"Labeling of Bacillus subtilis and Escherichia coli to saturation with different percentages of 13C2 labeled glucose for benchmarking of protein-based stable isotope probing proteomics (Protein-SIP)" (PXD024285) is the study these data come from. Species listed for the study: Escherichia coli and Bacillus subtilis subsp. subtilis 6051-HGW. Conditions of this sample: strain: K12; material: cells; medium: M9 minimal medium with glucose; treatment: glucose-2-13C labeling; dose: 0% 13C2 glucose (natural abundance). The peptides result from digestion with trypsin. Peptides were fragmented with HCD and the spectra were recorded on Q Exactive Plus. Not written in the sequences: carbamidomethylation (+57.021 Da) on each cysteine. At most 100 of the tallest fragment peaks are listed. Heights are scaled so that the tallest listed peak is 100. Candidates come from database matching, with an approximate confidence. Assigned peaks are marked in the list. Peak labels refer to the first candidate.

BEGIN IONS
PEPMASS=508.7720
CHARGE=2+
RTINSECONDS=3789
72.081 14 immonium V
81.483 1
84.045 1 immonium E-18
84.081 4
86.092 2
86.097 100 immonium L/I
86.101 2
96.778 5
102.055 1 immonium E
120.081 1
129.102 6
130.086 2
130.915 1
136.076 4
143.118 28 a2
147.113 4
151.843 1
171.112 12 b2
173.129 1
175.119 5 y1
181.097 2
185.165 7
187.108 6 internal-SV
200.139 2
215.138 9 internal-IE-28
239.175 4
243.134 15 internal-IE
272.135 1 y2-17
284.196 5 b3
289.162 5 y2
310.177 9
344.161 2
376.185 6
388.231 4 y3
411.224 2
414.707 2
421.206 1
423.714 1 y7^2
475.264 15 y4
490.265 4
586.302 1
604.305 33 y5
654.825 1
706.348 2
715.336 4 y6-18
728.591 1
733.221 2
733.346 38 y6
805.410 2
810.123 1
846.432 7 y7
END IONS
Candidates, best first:
1. GLIEESVNR (prob. 99%)
Mods: none
Error: -0.4 ppm
Explained intensity: 78%
Backbone bonds with an ion: 7 of 8
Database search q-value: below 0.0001
Protein match: Methyl-accepting chemotaxis protein IV (tap, P07018)
Protein positions: 415-423
Protein's organism: Escherichia coli
Precursor neutral mass: 1015.529 Da
Stretches of unproven order: G1-L2